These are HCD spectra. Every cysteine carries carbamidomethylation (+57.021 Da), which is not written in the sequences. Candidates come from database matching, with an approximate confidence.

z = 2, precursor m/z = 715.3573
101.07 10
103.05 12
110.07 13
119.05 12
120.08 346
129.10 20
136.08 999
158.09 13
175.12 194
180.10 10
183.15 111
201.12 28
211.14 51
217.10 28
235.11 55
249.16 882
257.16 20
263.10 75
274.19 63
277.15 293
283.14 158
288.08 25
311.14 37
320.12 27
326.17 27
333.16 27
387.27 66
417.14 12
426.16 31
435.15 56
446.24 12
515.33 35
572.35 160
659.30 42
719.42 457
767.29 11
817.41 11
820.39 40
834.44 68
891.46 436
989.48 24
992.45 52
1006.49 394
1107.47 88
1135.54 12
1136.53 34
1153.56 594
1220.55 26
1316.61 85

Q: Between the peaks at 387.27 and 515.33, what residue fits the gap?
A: It works out to 128.06, which fits glutamine (Q) (residue mass 128.06).

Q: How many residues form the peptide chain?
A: Its length is 12 residues.

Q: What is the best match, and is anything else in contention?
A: IYFDGDFGQIVR (confident, 99%)

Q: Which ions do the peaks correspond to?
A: 136.08: imm. Y; 249.16: a2; 1153.56: y10; 719.42: y6; 891.46: y8; 1006.49: y9; 120.08: imm. F; 277.15: b2; 175.12: y1; 572.35: y5; 283.14: internal-YF-CO; 1316.61: y11; 263.10: internal-FD; 834.44: y7; 387.27: y3; 274.19: y2; 435.15: internal-FDGD; 235.11: internal-FD-CO; 311.14: internal-YF; 515.33: y4; 1136.53: y10-NH3; 426.16: internal-YFD; 333.16: internal-FGQ; 320.12: internal-FDG; 288.08: internal-DGD; 257.16: y2-NH3; 158.09: y1-NH3; 446.24: y8++; 1135.54: y10-H2O; 101.07: imm. Q